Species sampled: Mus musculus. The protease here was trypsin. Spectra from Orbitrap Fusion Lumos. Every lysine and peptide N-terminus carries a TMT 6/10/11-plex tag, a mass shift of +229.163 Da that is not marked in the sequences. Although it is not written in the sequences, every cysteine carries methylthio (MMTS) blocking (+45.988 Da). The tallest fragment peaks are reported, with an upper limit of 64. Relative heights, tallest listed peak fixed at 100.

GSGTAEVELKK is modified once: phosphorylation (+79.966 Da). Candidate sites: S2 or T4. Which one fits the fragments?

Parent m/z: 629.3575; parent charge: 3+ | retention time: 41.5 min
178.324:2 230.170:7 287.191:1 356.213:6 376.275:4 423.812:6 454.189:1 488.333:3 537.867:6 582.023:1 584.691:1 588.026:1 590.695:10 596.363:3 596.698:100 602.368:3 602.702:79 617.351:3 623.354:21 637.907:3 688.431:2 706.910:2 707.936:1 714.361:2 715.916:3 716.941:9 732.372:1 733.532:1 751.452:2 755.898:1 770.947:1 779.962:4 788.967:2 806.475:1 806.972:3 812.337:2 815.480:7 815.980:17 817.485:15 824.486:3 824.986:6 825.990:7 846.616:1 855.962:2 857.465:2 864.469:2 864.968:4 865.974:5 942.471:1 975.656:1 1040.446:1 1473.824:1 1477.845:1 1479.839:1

S2 is the site: GS(ph)GTAEVELKK. The signal assigned to b2 at 454.189, y8++ at 688.431 and y9++ at 716.941 is compatible with S2 and not with T4.

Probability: 99%
Identified fragments: 376.275 y1; 733.532 y2; 846.616 y3; 423.812 y3++; 975.656 y4; 488.333 y4++; 537.867 y5++; 637.907 y7++; 688.431 y8++; 716.941 y9++; 287.191 b1; 454.189 b2; 812.337 b6; 1040.446 b8; 755.898 b10++; 707.936 y9-H2O++; 751.452 y10-H3PO4++; 356.213 b2-H3PO4; 714.361 b6-H3PO4; 942.471 b8-H3PO4; 706.910 b10-H3PO4++; 596.698 precursor-H3PO4+++; 623.354 precursor-H2O+++; 230.170 whole tag